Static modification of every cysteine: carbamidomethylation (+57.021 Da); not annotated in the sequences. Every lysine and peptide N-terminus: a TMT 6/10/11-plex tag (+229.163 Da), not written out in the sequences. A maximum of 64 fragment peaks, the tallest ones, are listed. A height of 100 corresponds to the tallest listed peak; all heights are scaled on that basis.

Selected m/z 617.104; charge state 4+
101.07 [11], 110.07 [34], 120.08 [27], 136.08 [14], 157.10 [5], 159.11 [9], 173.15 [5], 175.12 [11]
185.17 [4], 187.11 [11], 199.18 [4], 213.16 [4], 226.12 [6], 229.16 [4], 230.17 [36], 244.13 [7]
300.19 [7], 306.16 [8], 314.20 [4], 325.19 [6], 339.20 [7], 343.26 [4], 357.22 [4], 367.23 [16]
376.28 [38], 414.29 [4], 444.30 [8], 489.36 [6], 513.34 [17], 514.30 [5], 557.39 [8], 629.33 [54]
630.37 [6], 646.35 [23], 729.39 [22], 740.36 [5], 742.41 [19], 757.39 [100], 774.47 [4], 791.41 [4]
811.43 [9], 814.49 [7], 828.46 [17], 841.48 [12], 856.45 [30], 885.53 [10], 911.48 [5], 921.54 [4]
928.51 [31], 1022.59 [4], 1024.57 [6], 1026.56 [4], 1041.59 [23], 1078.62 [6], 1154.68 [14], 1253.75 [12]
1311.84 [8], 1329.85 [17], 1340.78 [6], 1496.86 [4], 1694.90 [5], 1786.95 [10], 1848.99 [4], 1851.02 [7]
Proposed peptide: HFDQVIGVSVLLSVDNHK (prob. 99%)
Mods: only the fixed ones | Theoretical neutral mass: 2464.3844 Da | Cleavages seen: 17 of 17 | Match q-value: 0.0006 | Protein: Ribosome hibernation promoting factor (hpf, P28613) | Organism: Cupriavidus necator | Order not fixed by the main ion series: none
Labelled peaks: 757.39 b4 | 629.33 b3 | 376.28 y1 | 230.17 intact tag | 110.07 immonium H | 928.51 y6 | 856.45 b5 | 120.08 immonium F | 1041.59 y7 | 729.39 a4 | 742.41 y4 | 513.34 y2 | 828.46 a5 | 367.23 b1 | 1154.68 y8 | 841.48 y5 | 1253.75 y9 | 101.07 immonium Q | 187.11 int(VS) | 159.11 int(VS-CO) | 306.16 b3-H2O^2+ | 244.13 int(GVS) | 300.19 int(SVL) | 226.12 int(GVS-H2O) | 1340.78 y10 | 1024.57 y7-NH3 | 911.48 y6-NH3 | 740.36 b4-NH3 | 514.30 b2 | 157.10 int(GV) | 185.17 int(VI-CO) | 1496.86 y12 | 357.22 int(IGVS) | 213.16 int(VI) | 314.20 y3^2+ | 1026.56 b7

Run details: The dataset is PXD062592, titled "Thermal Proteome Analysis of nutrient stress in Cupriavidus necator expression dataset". Species sampled: Cupriavidus necator H16. The study examines how Cupriavidus necator H16 responds to nitrogen limitation, which induces PHA bioplastic production. Cells were grown 48 h in minimal gluconate medium with full or limited ammonium. They were compared by expression proteomics and by TMT-labelled thermal proteome profiling of intact cells across a heat gradient. Sample details: strain: H16; material: cells. Proteins were proteolysed with trypsin. Run on Q Exactive. Note that fragments of known charge are reported as if singly charged.